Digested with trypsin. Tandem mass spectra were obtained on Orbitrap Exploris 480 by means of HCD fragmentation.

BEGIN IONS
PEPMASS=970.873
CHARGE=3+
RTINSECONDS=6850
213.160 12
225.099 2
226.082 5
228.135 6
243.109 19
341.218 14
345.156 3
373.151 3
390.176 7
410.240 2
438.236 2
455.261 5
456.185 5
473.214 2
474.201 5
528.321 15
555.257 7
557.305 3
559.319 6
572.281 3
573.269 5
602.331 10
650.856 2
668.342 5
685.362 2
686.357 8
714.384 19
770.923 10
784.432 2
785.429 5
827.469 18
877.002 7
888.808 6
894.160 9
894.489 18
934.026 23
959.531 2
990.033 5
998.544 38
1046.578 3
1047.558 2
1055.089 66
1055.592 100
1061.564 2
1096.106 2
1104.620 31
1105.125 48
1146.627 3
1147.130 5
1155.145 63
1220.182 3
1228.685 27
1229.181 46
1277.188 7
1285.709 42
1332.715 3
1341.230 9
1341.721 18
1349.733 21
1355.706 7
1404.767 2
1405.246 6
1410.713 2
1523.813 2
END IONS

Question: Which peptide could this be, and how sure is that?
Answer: LVQNFTVLENVILGAEDGGLLRPSLSR, confident, 99%

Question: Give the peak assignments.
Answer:
y5: 559.319
y10++: 528.321
y14++: 714.384
y15++ +L: 770.923
y16++ +I: 827.469
y17++ +V: 877.002
y18++ +N: 934.026
y19++ +E: 998.544
y20++ +L: 1055.089
y21++ +V: 1104.620
y22++ +T: 1155.145
y23++ +F: 1228.685
y24++ +N: 1285.709
y25++ +Q: 1349.733
b2 +LV: 213.160
b3 +Q: 341.218
b4 +N: 455.261
b5 +F: 602.331
y15-NH3: 1523.813
y19-NH3++: 990.033
y20-NH3++: 1046.578
y21-NH3++: 1096.106
y22-NH3++: 1146.627
y24-NH3++: 1277.188
y25-NH3++: 1341.230
b4-NH3: 438.236
b6-H2O: 685.362
b6-NH3: 686.357
b7-H2O: 784.432
internal VQ: 228.135
internal QN: 243.109
internal QNF: 390.176
y20++ M+1: 1055.592
y21++ M+1: 1105.125
y22-NH3++ M+1: 1147.130
y23++ M+1: 1229.181
y25-NH3++ M+1: 1341.721

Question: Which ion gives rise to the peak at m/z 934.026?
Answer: m/z 934.026: y18++, the last 18 residues (NVILGAEDGGLLRPSLSR), charge 2+.

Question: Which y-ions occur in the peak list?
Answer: y5, y10, y14, y15, y16, y17, y18, y19, y20, y21, y22, y23, y24 and y25.

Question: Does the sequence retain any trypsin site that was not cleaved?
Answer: No site was missed.